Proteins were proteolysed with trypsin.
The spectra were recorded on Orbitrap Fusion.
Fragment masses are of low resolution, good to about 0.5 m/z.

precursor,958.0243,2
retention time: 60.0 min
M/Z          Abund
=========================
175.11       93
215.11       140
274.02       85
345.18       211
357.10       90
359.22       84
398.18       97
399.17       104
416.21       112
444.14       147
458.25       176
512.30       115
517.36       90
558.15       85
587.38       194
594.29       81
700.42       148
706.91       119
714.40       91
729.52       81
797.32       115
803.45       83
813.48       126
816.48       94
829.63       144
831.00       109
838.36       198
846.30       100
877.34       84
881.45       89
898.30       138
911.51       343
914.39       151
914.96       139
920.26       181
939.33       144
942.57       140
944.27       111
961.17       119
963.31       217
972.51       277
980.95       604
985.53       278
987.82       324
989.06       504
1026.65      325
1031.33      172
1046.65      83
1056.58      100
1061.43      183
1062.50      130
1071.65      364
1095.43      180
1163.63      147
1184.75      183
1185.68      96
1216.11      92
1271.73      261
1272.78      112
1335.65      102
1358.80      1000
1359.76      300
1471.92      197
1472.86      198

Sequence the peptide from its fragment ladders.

Charge 2+ and m/z 958.0243 put the neutral mass of the precursor at 1914.034 Da.

y-ion series, C-terminus onward, starting at 19.018 (water plus a proton):
y1 175.11: +156.09 = R
y3 345.18: +170.07 = a gap that could be A + V, or G + L/I
y4 458.25: +113.07 = L/I
y5 587.38: +129.13 = E
y6 700.42: +113.04 = L/I
y7 813.48: +113.06 = L/I
y8 942.57: +129.09 = E
y9 1071.65: +129.08 = E
y10 1184.75: +113.10 = L/I
y11 1271.73: +86.98 = S
y12 1358.80: +87.07 = S
y13 1471.92: +113.12 = L/I
MH+ exceeds the last y ion by 443.12, corresponding to an open gap

Combined: (443.12 Da)LSSLEELLEL(170.07 Da)R. These steps give only the mass of each gap. Any L could be I.

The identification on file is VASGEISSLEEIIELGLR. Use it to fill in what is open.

443.12 = VASGE (calculated 443.202)
170.07 = GL (calculated 170.106)
Its calculated mass is 1914.031 Da, and the precursor gives 1914.034.

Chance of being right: 0.99
Peak identities: 1358.80 -> y12 | 1071.65 -> y9 | 1359.76 -> y12 13C | 1271.73 -> y11 | 345.18 -> y3 | 1472.86 -> y13 13C | 1471.92 -> y13 | 587.38 -> y5 | 1184.75 -> y10 | 458.25 -> y4 | 700.42 -> y6 | 444.14 -> b5 | 829.63 -> y15^2 | 942.57 -> y8 | 813.48 -> y7 | 1272.78 -> y11 13C | 416.21 -> a5 | 1185.68 -> y10 13C | 816.48 -> a9 | 175.11 -> y1